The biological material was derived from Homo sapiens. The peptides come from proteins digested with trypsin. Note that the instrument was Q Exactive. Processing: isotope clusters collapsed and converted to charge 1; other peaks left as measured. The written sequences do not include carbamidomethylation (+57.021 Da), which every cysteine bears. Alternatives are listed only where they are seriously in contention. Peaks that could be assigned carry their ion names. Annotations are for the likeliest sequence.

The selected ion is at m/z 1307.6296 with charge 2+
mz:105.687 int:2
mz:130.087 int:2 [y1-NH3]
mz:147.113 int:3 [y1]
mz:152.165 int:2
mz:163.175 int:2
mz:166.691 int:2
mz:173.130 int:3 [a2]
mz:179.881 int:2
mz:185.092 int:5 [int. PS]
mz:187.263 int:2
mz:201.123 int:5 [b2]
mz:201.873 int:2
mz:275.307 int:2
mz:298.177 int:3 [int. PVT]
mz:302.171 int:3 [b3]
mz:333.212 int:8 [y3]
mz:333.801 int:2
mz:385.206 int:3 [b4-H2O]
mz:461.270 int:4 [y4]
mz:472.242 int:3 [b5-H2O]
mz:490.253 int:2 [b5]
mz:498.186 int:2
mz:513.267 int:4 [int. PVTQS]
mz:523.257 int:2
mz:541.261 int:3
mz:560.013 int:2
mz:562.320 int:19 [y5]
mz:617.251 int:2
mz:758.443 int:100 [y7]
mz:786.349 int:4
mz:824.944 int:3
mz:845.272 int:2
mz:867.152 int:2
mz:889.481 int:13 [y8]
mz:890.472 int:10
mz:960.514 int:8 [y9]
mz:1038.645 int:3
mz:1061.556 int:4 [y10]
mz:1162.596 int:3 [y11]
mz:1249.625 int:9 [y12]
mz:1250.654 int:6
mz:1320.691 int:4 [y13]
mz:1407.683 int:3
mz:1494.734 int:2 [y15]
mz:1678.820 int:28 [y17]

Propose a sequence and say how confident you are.
TVTTSSSGTNPSSSASTTAMPVTQSVK
Match probability: 0.99

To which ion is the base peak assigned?
m/z 758.443 is labelled y7, which refers to the last 7 residues (PVTQSVK), charge 1+.